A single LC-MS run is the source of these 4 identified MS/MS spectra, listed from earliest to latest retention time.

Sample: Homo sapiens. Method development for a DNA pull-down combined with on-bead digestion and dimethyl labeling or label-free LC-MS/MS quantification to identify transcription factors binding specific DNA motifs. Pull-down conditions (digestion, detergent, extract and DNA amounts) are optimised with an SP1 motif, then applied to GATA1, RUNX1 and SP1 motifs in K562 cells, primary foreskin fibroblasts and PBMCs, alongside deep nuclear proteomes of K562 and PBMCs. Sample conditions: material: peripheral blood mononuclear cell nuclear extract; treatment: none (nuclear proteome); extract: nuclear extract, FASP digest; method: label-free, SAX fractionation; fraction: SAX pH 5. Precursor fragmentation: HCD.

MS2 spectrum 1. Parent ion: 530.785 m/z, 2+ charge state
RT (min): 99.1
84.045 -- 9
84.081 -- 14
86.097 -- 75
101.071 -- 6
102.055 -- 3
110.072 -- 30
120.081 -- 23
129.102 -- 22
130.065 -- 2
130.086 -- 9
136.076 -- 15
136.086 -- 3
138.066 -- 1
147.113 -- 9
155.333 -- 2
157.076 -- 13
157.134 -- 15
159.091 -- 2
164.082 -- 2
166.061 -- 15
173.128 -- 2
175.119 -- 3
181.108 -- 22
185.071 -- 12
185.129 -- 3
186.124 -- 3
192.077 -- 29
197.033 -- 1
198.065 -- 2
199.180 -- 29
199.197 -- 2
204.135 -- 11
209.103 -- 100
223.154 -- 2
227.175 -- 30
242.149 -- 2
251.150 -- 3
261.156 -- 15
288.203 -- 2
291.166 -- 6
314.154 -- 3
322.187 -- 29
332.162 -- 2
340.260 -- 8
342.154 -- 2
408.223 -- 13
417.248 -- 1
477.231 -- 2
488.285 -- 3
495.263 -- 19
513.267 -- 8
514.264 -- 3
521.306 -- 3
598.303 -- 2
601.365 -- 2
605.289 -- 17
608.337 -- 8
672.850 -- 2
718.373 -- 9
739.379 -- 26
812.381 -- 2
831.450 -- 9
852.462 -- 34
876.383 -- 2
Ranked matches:
1. AHLMSLFGGK (0.99)
Molecular formula: C48H77N13O12S | Intensity explained: 63% | Cleavages seen: 9 of 9 | Neutral mass: 1059.555 Da
Peaks accounted for:
imm K-17: 84.081
imm L/I: 86.097
imm H: 110.072
imm F: 120.081
y(1)-18: 129.102
y(1)-17: 130.086
y(1): 147.113
a(2): 181.108
y(2)-18: 186.124
y(2): 204.135
b(2): 209.103
internal HL-28: 223.154
internal HL: 251.150
y(3): 261.156
internal LMS-18: 314.154
b(3): 322.187
internal LMS: 332.162
y(4): 408.223
y(9)^2: 495.263
y(5): 521.306
y(6): 608.337
y(7): 739.379
y(8): 852.462

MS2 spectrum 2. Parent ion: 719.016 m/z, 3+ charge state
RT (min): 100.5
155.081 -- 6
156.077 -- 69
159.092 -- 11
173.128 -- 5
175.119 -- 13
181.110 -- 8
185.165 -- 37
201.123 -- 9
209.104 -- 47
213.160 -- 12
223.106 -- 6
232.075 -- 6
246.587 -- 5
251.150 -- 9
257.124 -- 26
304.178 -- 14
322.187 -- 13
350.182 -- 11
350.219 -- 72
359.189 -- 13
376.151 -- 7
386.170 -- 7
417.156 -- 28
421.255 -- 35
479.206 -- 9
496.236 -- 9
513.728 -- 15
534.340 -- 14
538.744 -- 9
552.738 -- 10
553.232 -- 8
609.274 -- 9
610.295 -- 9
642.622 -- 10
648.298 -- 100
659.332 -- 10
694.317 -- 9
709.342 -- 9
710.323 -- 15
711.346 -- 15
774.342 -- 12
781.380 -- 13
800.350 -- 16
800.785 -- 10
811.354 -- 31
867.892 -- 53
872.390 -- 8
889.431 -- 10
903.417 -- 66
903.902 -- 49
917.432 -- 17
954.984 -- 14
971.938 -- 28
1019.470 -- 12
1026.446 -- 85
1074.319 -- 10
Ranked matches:
1. VIHALGQSWHPEHFVC(+57.02)TH (0.99)
Molecular formula: C98H139N29O25S | Intensity explained: 68% | Cleavages seen: 9 of 17 | Neutral mass: 2154.026 Da
Peaks accounted for:
y(1): 156.077
imm W: 159.092
internal HA-28: 181.110
a(2): 185.165
internal HA: 209.104
b(2): 213.160
internal IH: 251.150
y(2): 257.124
internal IHA: 322.187
b(3): 350.219
y(3): 417.156
b(4): 421.255
y(8)^2: 513.728
b(5): 534.340
internal PEHFV: 610.295
y(16)^3: 648.298
y(6): 800.350
y(13)^2: 811.354
y(14)^2: 867.892
y(15)^2: 903.417
y(16)^2: 971.938
y(17)-18^2: 1019.470
y(8): 1026.446

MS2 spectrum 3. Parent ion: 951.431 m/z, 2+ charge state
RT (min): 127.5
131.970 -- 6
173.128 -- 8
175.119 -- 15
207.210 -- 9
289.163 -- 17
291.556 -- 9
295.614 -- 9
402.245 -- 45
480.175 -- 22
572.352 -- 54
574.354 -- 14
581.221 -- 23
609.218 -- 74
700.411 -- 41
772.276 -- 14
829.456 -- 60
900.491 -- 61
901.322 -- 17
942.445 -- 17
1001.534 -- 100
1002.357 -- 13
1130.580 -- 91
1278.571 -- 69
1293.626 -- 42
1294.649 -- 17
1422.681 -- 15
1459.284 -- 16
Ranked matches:
1. (+42.01)-KYC(+57.02)DYETAEQGLLNR (0.90)
Molecular formula: C81H124N22O29S | Intensity explained: 57% | Cleavages seen: 9 of 14 | Neutral mass: 1900.847 Da
Peaks accounted for:
y(1): 175.119
y(2): 289.163
y(3): 402.245
y(5): 572.352
y(6): 700.411
y(7): 829.456
y(8): 900.491
parent-18^2: 942.445
y(9): 1001.534
y(10): 1130.580

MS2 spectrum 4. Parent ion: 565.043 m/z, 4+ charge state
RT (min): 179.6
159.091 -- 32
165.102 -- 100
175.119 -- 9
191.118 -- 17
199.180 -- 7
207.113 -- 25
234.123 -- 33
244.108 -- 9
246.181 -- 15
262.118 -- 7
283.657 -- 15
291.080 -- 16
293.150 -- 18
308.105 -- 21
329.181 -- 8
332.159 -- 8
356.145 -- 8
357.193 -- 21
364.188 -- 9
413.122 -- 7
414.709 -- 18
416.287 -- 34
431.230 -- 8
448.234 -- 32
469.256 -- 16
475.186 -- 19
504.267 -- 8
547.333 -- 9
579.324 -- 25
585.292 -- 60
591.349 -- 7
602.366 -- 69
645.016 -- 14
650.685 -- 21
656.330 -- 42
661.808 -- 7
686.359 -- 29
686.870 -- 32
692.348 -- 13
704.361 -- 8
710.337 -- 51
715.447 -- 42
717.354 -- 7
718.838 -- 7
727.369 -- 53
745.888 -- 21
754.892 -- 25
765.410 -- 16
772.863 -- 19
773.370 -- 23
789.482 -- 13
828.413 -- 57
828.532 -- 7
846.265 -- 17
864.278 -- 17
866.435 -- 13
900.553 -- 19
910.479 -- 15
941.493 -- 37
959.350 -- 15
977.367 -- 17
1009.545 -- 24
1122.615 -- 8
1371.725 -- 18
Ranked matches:
1. FC(+57.02)GGTLIHPSFVLTAAHC(+57.02)LR (0.99)
Molecular formula: C101H157N29O26S2 | Intensity explained: 39% | Cleavages seen: 10 of 19 | Neutral mass: 2256.143 Da
Peaks accounted for:
y(1): 175.119
y(4)^2: 293.150
b(2): 308.105
internal GGTL: 329.181
internal PSF: 332.159
y(6)^2: 364.188
y(7)^2: 414.709
internal PSFV: 431.230
y(3): 448.234
y(4): 585.292
y(18)^3: 650.685
y(5): 656.330
y(12)^2: 686.359
y(6)-17: 710.337
y(6): 727.369
y(13)-18^2: 745.888
y(13)^2: 754.892
y(7): 828.413
y(8): 941.493
y(12): 1371.725